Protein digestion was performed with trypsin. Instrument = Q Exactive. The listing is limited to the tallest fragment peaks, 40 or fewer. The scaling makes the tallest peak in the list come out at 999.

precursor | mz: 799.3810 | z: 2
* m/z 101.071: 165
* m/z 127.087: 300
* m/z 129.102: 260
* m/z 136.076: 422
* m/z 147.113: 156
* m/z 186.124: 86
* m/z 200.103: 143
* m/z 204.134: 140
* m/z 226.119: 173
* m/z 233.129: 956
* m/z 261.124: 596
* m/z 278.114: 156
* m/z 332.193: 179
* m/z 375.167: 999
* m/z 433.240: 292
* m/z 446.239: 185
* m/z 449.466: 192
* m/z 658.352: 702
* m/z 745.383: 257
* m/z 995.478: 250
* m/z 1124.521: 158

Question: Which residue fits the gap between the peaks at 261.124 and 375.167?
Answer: That is a gap of 114.043, so it matches asparagine (N) (residue mass 114.043).

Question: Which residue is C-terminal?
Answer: K = lysine.

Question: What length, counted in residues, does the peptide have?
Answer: 14 residues long.

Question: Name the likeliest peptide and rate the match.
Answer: PYNVESYSPQTQGK
Confidence: 99%

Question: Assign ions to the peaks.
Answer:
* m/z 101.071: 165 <immonium Q>
* m/z 127.087: 300 <n/a>
* m/z 129.102: 260 <y1-H2O>
* m/z 136.076: 422 <immonium Y>
* m/z 147.113: 156 <y1>
* m/z 186.124: 86 <y2-H2O>
* m/z 200.103: 143 <n/a>
* m/z 204.134: 140 <y2>
* m/z 226.119: 173 <internal PQ>
* m/z 233.129: 956 <a2>
* m/z 261.124: 596 <b2>
* m/z 278.114: 156 <internal YN>
* m/z 332.193: 179 <y3>
* m/z 375.167: 999 <b3>
* m/z 433.240: 292 <y4>
* m/z 446.239: 185 <n/a>
* m/z 449.466: 192 <n/a>
* m/z 658.352: 702 <y6>
* m/z 745.383: 257 <y7>
* m/z 995.478: 250 <y9>
* m/z 1124.521: 158 <y10>

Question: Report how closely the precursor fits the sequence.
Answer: Error +3.4 ppm vs. calculated m/z 799.3783.

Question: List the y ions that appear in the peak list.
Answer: y1, y2, y3, y4, y6, y7, y9 and y10.